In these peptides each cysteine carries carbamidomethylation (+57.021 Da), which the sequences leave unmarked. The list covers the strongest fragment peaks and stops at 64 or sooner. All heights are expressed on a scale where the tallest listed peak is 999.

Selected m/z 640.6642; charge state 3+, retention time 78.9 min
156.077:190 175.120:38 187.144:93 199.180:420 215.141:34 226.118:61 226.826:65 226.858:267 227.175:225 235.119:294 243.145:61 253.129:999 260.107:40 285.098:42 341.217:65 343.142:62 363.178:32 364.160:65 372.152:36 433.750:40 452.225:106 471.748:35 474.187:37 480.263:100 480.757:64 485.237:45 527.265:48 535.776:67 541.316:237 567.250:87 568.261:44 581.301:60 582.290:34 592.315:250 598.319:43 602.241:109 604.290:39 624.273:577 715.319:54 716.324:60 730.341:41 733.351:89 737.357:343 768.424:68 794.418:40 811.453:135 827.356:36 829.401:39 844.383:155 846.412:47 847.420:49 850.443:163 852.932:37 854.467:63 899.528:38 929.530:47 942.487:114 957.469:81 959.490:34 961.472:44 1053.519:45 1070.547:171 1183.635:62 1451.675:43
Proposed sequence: ILNKPMNMQLLGDAQPH
Conf.: secure
Competing matches: none
Mods: none
Mass error: -2.6 ppm
Explained intensity: 70%
From protein: ATP-dependent RNA helicase DeaD (deaD, Q8XA87)
Protein's organism: Escherichia coli
Neutral mass: 1918.971 Da
Assignments:
156.077 190 y1
175.120 38 n/a
187.144 93 n/a
199.180 420 a2
215.141 34 n/a
226.118 61 internal QP
226.826 65 n/a
226.858 267 n/a
227.175 225 b2
235.119 294 y2-H2O
243.145 61 internal NK
253.129 999 y2
260.107 40 internal MQ
285.098 42 n/a
341.217 65 b3
343.142 62 internal PMN
363.178 32 y3-H2O
364.160 65 y3-NH3
372.152 36 internal GDAQ
433.750 40 n/a
452.225 106 y4
471.748 35 b8(2+)
474.187 37 internal PMNM
480.263 100 n/a
480.757 64 n/a
485.237 45 n/a
527.265 48 b9-NH3(2+)
535.776 67 b9(2+)
541.316 237 n/a
567.250 87 y5
568.261 44 n/a
581.301 60 n/a
582.290 34 n/a
592.315 250 b10(2+)
598.319 43 n/a
602.241 109 internal PMNMQ
604.290 39 n/a
624.273 577 y6
715.319 54 n/a
716.324 60 n/a
730.341 41 n/a
733.351 89 n/a
737.357 343 y7
768.424 68 n/a
794.418 40 b7-NH3
811.453 135 b7
827.356 36 n/a
829.401 39 n/a
844.383 155 n/a
846.412 47 n/a
847.420 49 n/a
850.443 163 y8
852.932 37 n/a
854.467 63 n/a
899.528 38 n/a
929.530 47 n/a
942.487 114 b8
957.469 81 n/a
959.490 34 n/a
961.472 44 y9-NH3
1053.519 45 b9-NH3
1070.547 171 b9
1183.635 62 b10
1451.675 43 y13

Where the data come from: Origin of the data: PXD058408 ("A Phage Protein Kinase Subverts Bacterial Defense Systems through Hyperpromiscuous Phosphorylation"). Species: Escherichia coli. Sample details: material: cells. Peptides were generated by digestion with trypsin. Which fragmentation method? HCD.